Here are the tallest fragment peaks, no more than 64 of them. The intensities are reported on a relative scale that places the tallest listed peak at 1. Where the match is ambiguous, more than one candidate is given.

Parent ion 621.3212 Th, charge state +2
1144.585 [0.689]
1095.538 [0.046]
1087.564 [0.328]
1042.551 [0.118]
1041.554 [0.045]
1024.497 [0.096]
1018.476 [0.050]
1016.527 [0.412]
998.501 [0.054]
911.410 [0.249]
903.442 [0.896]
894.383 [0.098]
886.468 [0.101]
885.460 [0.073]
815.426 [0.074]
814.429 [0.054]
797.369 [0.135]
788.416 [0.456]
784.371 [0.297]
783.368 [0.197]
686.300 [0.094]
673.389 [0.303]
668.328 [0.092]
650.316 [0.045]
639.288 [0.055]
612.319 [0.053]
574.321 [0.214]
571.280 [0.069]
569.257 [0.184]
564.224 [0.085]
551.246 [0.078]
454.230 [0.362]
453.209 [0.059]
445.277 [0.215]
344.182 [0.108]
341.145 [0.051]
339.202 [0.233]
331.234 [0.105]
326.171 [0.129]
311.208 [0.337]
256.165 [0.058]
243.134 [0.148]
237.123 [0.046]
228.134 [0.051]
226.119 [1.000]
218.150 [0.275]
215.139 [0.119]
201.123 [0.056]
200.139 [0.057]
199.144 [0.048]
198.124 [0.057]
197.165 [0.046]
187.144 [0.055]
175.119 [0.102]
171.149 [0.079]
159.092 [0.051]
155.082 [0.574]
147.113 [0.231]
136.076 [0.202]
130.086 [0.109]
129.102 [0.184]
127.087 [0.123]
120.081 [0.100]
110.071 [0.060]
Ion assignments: 127.09 a2, 129.10 y1-H2O, 130.09 y1-NH3, 147.11 y1, 155.08 b2, 198.12 a3, 200.14 y2-H2O, 201.12 y2-NH3, 218.15 y2, 226.12 b3, 228.13 int. NL, 311.21 a4, 331.23 y3, 339.20 b4, 445.28 y4, 454.23 b5, 551.25 b6-H2O, 569.26 b6, 574.32 y5, 612.32 precursor-H2O²⁺, 650.32 b7-H2O, 668.33 b7, 673.39 y6, 788.42 y7, 797.37 b8, 894.38 b9-NH3, 903.44 y8, 911.41 b9, 1016.53 y9, 1024.50 b10, 1087.56 y10, 1095.54 b11, 1144.59 y11
Proposed peptides: {"PGALDDVENLAK": "99%"}
Precursor mass error: -1.7 ppm; Matched intensity: 75%; Bonds covered: 11 of 11; Protein: Chondroadherin (CHAD, O15335); Residues: 188-199; Measured neutral mass: 1240.628 Da; Order taken from the database: none

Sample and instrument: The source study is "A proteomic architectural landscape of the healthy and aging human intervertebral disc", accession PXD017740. The sample analysed here came from Homo sapiens. Sample conditions: material: intervertebral disc; extract: 4M guanidine hydrochloride extract, tryptic peptides; fraction: high pH reversed-phase fraction 2. The protease here was trypsin. Spectra from Orbitrap Fusion Lumos, fragmentation method HCD.